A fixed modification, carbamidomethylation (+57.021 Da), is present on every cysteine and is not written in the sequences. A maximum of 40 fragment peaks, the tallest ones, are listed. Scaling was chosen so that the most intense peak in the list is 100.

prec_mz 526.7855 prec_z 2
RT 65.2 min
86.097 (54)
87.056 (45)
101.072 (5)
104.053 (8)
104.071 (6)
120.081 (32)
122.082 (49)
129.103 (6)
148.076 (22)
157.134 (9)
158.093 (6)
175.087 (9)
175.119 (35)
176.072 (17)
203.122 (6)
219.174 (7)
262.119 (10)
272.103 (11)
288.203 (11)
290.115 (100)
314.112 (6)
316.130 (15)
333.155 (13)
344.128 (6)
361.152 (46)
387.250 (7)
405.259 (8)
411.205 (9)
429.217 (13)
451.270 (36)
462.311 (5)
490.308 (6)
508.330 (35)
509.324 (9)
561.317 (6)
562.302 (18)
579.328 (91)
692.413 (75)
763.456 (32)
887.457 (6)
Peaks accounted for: y1 (175.119), y2 (288.203), y3 (451.270), y4 (579.328), y5 (692.413), y6 (763.456), b1 (176.072), b2 (290.115), b3 (361.152), y1-NH3 (158.093), y4-H2O (561.317), y4-NH3 (562.302), b2-H2O (272.103), b3-NH3 (344.128), a1 (148.076), a2 (262.119), a3 (333.155), immonium L/I (86.097), immonium N (87.056), immonium Q (101.072), immonium F (120.081)
Best match: [Formyl]-FNALQYLR
ID confidence: probable, 90%
Formula: C49H73N13O13
Error: +10.8 ppm
Bonds covered: 7 of 7
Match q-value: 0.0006
Species: Homo sapiens
Neutral mass: 1051.556 Da

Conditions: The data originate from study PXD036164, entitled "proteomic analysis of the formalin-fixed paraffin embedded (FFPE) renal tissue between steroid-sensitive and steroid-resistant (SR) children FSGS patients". The sample was obtained from Homo sapiens. Sample details: material: kidney biopsy, formalin-fixed paraffin-embedded; clinical group: focal segmental glomerulosclerosis (children). Digestion of the proteins employed trypsin. Mass spectrometer Q Exactive HF, fragmentation HCD.